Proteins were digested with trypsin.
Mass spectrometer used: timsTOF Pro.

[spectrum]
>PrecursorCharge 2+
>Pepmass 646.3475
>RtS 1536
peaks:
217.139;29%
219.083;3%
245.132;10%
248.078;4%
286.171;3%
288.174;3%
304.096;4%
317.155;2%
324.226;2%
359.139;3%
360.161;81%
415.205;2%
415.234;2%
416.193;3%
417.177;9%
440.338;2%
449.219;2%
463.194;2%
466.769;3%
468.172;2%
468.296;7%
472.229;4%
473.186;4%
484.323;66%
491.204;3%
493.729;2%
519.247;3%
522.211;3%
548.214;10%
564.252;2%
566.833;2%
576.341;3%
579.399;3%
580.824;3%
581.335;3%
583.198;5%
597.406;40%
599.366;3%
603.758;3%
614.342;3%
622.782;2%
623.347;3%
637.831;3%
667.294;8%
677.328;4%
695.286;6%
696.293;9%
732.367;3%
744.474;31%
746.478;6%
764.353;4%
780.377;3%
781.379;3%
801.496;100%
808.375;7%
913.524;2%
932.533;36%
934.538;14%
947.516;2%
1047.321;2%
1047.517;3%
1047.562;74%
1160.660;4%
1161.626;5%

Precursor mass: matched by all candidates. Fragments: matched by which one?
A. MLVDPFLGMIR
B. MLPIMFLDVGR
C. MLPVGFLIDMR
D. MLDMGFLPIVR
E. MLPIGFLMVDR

It is D, MLDMGFLPIVR.

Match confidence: very strong, 99%
Matched peaks: {"801.496": "y7", "360.161": "b3", "1047.562": "y9", "484.323": "y4", "597.406": "y5", "932.533": "y8", "744.474": "y6", "217.139": "a2", "245.132": "b2", "548.214": "b5", "417.177": "LDMG internal", "667.294": "a6", "808.375": "b7", "695.286": "b6", "1160.660": "y10", "473.186": "b4-H2O", "304.096": "DMG internal", "466.769": "y8^2", "637.831": "p-NH3^2", "491.204": "b4", "580.824": "y10^2", "780.377": "a7", "415.234": "GFLP internal", "324.226": "LPI internal", "449.219": "MGFL internal"}